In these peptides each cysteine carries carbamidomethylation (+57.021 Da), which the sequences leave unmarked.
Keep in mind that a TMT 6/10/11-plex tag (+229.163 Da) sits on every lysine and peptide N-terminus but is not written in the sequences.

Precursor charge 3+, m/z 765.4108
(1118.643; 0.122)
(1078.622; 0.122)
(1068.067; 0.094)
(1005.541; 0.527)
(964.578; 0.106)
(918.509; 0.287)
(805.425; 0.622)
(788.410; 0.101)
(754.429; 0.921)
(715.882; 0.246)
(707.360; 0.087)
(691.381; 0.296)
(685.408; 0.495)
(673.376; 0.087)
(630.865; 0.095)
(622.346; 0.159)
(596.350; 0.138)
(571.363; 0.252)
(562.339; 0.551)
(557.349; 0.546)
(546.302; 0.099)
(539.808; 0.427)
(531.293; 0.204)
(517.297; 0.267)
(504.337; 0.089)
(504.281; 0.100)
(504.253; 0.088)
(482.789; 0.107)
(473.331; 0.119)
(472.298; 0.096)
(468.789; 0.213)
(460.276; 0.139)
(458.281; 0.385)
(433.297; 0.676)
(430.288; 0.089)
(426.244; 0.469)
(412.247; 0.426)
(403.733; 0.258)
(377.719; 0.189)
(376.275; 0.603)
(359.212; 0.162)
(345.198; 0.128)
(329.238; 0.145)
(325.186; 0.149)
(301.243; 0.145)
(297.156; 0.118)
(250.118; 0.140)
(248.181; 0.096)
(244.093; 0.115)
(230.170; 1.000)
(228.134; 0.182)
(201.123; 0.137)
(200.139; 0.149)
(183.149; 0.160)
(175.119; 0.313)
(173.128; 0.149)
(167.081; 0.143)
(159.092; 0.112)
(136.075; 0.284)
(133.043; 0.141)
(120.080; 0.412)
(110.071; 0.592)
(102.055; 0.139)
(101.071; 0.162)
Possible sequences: {"EVVQS(+79.97)PLNISLNEEGK": "99%"}
Calculated monoisotopic mass: 2293.1972 Da | Precursor error: +5.8 ppm | Share of listed intensity explained: 52% | Bonds covered: 12 of 15 | Protein: Nucleoprotein TPR (Tpr, F1MA98) | Residues: 1176-1191
Fragment assignments: 230.170 = tag ion, 754.429 = b5-H3PO4, 433.297 = y2, 805.425 = y5, 376.275 = y1, 562.339 = y3, 557.349 = b3, 1005.541 = y7, 685.408 = b4, 458.281 = b2, 691.381 = y4, 918.509 = y6, 228.134 = int(VQ), 101.071 = immonium Q, 359.212 = b1, 200.139 = int(VQ-CO), 173.128 = int(IS-CO), 325.186 = int(PLN), 102.055 = immonium E, 201.123 = int(IS), 244.093 = int(NE), 430.288 = a2, 673.376 = y10^2

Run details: The sample is from Rattus norvegicus. Experimental condition: strain: INS-1E; material: cell lysate; medium: Krebs-Ringer bicarbonate HEPES buffer; extract: TiO2 phosphopeptide-enriched; multiplexed conditions: high glucose 16.7 mM and low glucose 2.5 mM at 5, 30 and 60 min. The sample was digested using trypsin. Instrument: LTQ Orbitrap Elite.